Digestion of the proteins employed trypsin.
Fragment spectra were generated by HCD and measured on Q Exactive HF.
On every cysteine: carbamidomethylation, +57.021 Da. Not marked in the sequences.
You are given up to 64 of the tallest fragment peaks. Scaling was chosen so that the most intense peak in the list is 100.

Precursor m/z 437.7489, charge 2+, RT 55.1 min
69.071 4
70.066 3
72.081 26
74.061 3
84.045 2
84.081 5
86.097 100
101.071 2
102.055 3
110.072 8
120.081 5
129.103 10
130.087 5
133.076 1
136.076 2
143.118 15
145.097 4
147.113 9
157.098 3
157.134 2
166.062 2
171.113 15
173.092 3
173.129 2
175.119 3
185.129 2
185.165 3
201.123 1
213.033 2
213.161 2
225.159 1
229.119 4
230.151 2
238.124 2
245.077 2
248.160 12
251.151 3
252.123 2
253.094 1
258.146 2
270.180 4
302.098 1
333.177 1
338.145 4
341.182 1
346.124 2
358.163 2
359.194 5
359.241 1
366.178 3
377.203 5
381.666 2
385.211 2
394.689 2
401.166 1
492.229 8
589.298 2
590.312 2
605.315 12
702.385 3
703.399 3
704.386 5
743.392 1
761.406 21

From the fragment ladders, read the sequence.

The 2+ precursor at m/z 437.7489 corresponds to a neutral mass of 873.483 Da.

y ladder as read from the C-terminus, with water plus a proton (19.018) as the base:
y1 147.113: +128.095 = K
y2 248.160: +101.047 = T
y3 377.203: +129.043 = E
y4 492.229: +115.026 = D
y5 605.315: +113.086 = L/I
y6 704.386: +99.071 = V
y7 761.406: +57.020 = G
Beyond the last y ion, up to the whole peptide (MH+): 113.08 = L/I

For the b series, read from the N-terminus and start from a proton (1.007):
b2 171.113: +170.106 = possibly A + V, or G + L/I
b3 270.180: +99.067 = V

The matched peptide is IGVLDETK, calculated mass 873.481 Da. The mass differences alone cannot distinguish L from I.

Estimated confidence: high, 99%
Assignments: 72.081 imm. V, 74.061 imm. T, 84.045 imm. E-H2O, 84.081 imm. K-NH3, 86.097 imm. L/I, 102.055 imm. E, 129.103 y1-H2O, 130.087 y1-NH3, 143.118 a2, 147.113 y1, 157.098 internal GV, 171.113 b2, 185.165 internal VL-CO, 201.123 internal LD-CO, 213.161 internal VL, 229.119 internal LD, 230.151 y2-H2O, 245.077 internal DE, 248.160 y2, 270.180 b3, 346.124 internal DET, 358.163 internal LDE, 359.194 y3-H2O, 377.203 y3, 385.211 internal GVLD, 492.229 y4, 605.315 y5, 704.386 y6, 743.392 y7-H2O, 761.406 y7